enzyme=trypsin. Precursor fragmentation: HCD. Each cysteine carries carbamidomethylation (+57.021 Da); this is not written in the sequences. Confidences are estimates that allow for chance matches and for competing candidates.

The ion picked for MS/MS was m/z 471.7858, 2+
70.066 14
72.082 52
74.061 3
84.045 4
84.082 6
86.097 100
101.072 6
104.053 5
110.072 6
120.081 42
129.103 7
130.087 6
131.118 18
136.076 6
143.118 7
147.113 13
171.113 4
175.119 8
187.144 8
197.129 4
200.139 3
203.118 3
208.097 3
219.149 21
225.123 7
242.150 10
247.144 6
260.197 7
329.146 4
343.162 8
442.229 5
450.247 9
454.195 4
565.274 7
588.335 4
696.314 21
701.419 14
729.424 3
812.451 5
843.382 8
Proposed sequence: LQLNDVIK
Confidence: 95%
Mods: none; Elemental formula: C42H75N11O13; Monoisotopic mass: 941.5546 Da; Precursor error: +2.6 ppm; Intensity explained: 55%; Bonds covered: 4 of 7; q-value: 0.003; Measured neutral mass: 941.557 Da; Residues the ladder does not order: L1-Q2, N4-V6
What each peak is:
147.113,y(1)
260.197,y(2)
588.335,y(5)
701.419,y(6)
242.150,b(2)
129.103,y(1)-18
130.087,y(1)-17
812.451,y(7)-17
225.123,b(2)-17
329.146,int(NDV)
343.162,int(LND)
442.229,int(LNDV)
72.082,immonium V
84.045,immonium Q-17
84.082,immonium K-17
86.097,immonium L/I
101.072,immonium Q